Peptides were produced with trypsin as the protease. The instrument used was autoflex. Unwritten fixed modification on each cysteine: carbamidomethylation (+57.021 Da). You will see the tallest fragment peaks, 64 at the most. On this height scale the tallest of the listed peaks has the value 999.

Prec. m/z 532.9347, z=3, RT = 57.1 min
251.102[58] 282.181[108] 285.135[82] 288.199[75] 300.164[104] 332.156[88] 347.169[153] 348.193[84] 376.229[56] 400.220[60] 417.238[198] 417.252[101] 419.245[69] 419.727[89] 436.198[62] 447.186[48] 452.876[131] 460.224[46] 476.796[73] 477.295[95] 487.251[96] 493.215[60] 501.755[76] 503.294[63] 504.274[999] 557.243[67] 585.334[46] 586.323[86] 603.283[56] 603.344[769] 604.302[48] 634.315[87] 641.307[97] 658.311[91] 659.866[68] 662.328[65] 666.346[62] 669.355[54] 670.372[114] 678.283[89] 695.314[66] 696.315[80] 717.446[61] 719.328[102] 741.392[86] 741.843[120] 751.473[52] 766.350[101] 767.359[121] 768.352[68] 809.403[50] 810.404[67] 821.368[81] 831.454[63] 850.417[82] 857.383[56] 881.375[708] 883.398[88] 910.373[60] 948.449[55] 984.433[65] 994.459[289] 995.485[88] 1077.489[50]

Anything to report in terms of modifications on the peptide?
No modification to report.

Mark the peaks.
288.199: y2 | 504.274: y4 | 603.344: y5 | 831.454: y7 | 659.866: y11 2+ | 741.392: y12 2+ | 695.314: b5 | 766.350: b6 | 881.375: b7 | 994.459: b8 | 400.220: y3-NH3 | 487.251: y4-NH3 | 585.334: y5-H2O | 586.323: y5-NH3 | 678.283: b5-NH3 | 251.102: a2 | 447.186: internal PYAD

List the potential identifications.
DYRPYADLVSEIR
Confidence: 99%
Other candidates: none in contention

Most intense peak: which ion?
Ion y4 is the peak at m/z 504.274: the last 4 residues (SEIR), charge 1+.